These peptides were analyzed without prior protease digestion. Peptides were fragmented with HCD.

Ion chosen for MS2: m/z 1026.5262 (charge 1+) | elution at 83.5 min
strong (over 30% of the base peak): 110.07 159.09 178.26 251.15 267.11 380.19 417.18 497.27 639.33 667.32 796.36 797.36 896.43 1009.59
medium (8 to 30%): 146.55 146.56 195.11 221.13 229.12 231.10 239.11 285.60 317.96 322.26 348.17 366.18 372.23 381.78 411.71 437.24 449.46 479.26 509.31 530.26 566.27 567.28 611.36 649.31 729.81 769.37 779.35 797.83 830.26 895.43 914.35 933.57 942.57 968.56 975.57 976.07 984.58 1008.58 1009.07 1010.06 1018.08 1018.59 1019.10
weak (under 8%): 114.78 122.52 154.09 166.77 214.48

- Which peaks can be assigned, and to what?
  y4 (497.27); b2 +TE (231.10); b3 +W (417.18); b4 +L (530.26); b5 +H (667.32); b6 +E (796.36); b7 +V (895.43); y4-H2O (479.26); b5-H2O (649.31); a5 (639.33); int. HEV-H2O (348.17); int. HEV (366.18); int. LHE (380.19); int. EWLH (566.27); Imm-H (110.07); Imm-W (159.09)

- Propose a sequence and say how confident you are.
    TEWLHEVL [near certain]